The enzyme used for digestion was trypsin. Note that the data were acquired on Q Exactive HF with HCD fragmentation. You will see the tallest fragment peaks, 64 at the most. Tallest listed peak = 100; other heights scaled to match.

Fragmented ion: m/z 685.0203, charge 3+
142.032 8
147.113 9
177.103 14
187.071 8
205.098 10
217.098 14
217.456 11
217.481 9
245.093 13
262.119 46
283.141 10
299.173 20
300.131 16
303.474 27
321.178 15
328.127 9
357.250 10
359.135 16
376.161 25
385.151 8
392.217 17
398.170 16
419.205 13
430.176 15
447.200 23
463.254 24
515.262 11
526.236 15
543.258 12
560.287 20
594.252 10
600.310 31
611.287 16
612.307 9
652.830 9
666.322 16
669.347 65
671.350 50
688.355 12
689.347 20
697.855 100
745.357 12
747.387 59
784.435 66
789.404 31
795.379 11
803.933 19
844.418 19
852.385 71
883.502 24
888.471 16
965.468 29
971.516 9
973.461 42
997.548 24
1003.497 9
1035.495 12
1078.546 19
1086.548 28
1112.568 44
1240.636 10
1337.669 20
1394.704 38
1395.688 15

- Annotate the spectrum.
  147.113: y1 +K
321.178: y3 +SS
392.217: y4 +A
463.254: y5 +A
600.310: y6 +H
671.350: y7 +A
784.435: y8 +I
883.502: y9 +V
997.548: y10 +N
1112.568: y11 +D
1240.636: y12 +Q
1337.669: y13 +P
669.347: y13++
1394.704: y14 +G
697.855: y14++
747.387: y15++ +V
803.933: y16++ +L
262.119: b2 +FN
376.161: b3 +N
447.200: b4 +A
560.287: b5 +L
612.307: y12-NH3++
689.347: y14-NH3++
245.093: b2-NH3
359.135: b3-NH3
430.176: b4-NH3
543.258: b5-NH3
419.205: a4
283.141: GPQ internal
299.173: NAL internal
300.131: NNA internal
398.170: GPQD internal

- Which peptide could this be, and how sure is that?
  FNNALVGPQDNVIAHAASSK
How sure: very high, 99%
Another precursor seems to contribute: KGESQTNVEIIGEQDFTR/3 at m/z 684.34, with y5 666.322, b8 844.418, y7 852.385, y8 965.468, b9 973.461, b10 1086.548